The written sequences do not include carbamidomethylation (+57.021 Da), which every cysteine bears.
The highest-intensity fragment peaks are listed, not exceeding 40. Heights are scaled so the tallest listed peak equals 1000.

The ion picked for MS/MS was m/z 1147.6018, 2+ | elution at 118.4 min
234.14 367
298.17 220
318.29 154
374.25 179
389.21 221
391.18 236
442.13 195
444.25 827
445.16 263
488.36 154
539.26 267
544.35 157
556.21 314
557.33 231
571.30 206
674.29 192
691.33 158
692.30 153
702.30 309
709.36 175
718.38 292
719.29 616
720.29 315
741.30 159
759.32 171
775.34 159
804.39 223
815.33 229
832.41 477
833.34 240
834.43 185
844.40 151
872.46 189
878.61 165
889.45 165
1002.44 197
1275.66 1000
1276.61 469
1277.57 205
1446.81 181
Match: FTGITSELGIPADSANYIPISK (prob. 0.90)
PTMs: none; Error: +2.1 ppm; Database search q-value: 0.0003; Order not fixed by the main ion series: F1-S6, E7-I10, P11-A15, N16-Y17, P19-I20, S21-K22
Identified fragments:
m/z 1275.66: y12
m/z 444.25: y4
m/z 1276.61: y12 iso1
m/z 234.14: y2
m/z 718.38: b7-H2O
m/z 539.26: y5-H2O
m/z 445.16: y4 iso1
m/z 391.18: a4
m/z 557.33: y5
m/z 834.43: y7
m/z 889.45: b9-NH3
m/z 844.40: y16 2+

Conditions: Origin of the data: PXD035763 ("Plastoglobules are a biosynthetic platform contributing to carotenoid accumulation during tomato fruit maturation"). Species sampled: Solanum lycopersicum. Conditions of this sample: strain: Micro-Tom; material: fruit plastoglobules. The digesting enzyme was trypsin. Source instrument: Orbitrap Exploris 480. Low-resolution MS/MS; allow 0.5 m/z on fragment masses.